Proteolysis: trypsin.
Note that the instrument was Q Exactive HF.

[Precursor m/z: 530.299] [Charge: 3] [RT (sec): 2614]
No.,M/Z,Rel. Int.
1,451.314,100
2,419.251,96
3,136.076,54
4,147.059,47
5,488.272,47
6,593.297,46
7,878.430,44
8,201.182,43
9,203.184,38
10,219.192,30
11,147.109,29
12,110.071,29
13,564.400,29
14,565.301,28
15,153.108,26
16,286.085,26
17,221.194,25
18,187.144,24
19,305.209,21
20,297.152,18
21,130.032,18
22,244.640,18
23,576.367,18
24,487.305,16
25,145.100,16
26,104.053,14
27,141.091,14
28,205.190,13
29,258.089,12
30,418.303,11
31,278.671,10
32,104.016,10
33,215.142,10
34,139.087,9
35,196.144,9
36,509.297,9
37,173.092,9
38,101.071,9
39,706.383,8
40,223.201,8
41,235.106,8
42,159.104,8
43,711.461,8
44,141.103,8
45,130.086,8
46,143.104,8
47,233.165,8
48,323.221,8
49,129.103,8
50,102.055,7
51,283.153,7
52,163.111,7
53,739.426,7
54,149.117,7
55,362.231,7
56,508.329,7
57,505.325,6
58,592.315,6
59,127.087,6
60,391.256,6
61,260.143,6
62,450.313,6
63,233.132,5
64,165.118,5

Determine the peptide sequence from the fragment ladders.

Taking the precursor at m/z 530.299 with its charge of 3+, we get a neutral mass of 1587.875 Da.

From a start of water plus a proton (19.018), the y ions read from the C-terminal end:
y1 451.314: +432.296 = K(+304.21)
y2 564.400: +113.086 = L/I
y3 711.461: +147.061 = F
Last y -> MH+ (whole peptide): 877.42 = residues not identified by this step

The b series is read from the N-terminus and starts from a proton (1.007):
b1 419.251: +418.244 = N with the terminal +304.21
b? 593.297: +174.046 = a gap consistent with S + S
b? 706.383: +113.086 = L/I
b? 878.430: +172.047 = a gap that may be D + G (this step gives no order)
Gap from the last b ion to MH+ - H2O: 692.44 = residues not identified by this step

Reading, N- to C-terminus: (itraq8)-N(174.046 Da)L(172.047 Da)FLK(itraq8) (unresolved stretches are given as masses). Mass does not tell L from I, so L stands for either.

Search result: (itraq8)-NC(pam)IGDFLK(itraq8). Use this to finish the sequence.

The gap of 174.046 is C(pam), calculated 174.046.
The gap of 172.047 is GD, calculated 172.048.
The whole peptide comes to 1587.890 Da, against 1587.875 measured.

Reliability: fairly confident, 90%
Peak annotations: 305.209: cleaved tag, 391.256: a1, 419.251: b1, 451.314: y1, 564.400: y2, 565.301: a2, 593.297: b2, 706.383: b3, 711.461: y3, 878.430: b5